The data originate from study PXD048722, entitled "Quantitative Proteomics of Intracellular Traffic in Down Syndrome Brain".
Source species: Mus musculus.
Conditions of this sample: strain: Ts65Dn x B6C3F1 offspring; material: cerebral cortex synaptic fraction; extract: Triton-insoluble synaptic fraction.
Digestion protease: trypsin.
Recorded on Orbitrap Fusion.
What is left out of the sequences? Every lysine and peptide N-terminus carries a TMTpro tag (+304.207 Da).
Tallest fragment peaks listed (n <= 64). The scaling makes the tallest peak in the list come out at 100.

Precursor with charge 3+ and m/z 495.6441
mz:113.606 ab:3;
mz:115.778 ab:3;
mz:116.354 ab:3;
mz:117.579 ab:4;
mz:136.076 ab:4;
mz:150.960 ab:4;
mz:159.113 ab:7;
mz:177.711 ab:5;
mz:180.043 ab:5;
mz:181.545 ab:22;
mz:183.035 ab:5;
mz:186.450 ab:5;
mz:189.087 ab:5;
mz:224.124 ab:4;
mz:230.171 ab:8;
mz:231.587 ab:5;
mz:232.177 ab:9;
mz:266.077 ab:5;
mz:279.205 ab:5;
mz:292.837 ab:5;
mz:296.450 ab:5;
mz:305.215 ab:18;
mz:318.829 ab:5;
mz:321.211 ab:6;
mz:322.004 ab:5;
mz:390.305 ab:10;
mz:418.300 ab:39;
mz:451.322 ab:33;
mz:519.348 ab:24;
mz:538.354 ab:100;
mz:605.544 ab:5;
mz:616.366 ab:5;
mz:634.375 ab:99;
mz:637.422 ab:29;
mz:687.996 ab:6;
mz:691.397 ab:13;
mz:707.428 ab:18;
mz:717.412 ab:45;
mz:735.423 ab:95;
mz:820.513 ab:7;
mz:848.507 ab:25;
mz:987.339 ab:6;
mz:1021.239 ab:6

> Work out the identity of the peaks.
451.322 y1+
538.354 y2+
637.422 y3+
418.300 b1+
519.348 b2+
634.375 b3+
735.423 b4+
848.507 b5+
616.366 b3-H2O+
717.412 b4-H2O+
390.305 a1+
707.428 a4+
820.513 a5+
305.215 intact tag

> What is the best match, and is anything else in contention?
{"LTDTLVSK": "99%"}